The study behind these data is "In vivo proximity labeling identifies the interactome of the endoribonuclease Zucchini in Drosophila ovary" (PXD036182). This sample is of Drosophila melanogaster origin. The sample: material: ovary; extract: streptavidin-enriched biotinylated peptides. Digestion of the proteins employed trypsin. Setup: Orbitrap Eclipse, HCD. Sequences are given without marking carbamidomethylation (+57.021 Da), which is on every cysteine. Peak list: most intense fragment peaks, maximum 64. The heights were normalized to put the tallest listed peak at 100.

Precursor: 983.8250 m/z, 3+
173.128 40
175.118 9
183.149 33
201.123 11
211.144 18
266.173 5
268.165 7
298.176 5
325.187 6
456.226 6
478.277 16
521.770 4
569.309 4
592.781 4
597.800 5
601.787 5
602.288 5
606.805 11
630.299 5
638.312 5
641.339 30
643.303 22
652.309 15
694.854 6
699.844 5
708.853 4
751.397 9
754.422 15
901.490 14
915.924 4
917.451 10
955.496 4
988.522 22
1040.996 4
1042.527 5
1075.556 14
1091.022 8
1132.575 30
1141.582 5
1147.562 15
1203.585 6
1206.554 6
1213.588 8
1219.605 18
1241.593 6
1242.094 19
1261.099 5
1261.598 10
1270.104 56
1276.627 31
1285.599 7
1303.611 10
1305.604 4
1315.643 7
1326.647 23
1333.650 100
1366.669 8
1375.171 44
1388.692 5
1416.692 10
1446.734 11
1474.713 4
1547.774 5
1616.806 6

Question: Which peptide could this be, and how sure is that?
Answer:
1) SIPLGGMLTRESCTIGGSGSSFIYGFVR	99%

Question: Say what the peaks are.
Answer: 173.128 [a2], 175.118 [y1], 183.149 [internal IP-CO], 201.123 [b2], 211.144 [internal IP], 268.165 [internal PLG], 298.176 [b3], 325.187 [internal PLGG], 456.226 [internal PLGGM], 478.277 [y4], 569.309 [b11-H2O 2+], 630.299 [y12-NH3 2+], 641.339 [y5], 754.422 [y6], 901.490 [y7], 988.522 [y8], 1075.556 [y9], 1091.022 [y20 2+], 1132.575 [y10], 1147.562 [y21 2+], 1219.605 [y11], 1241.593 [y23 2+], 1261.099 [y24-H2O 2+], 1261.598 [y24-NH3 2+], 1270.104 [y24 2+], 1276.627 [y12], 1315.643 [y13-H2O], 1326.647 [y25 2+], 1333.650 [y13], 1366.669 [y26-NH3 2+], 1375.171 [y26 2+], 1446.734 [y14], 1547.774 [y15], 1616.806 [b15]

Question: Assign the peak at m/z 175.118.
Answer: At m/z 175.118 the ion is y1, which denotes the last residue (R), charge 1+.

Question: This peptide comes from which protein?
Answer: Proteasome subunit beta (Prosbeta1, Q95SA6), residues 128 to 155.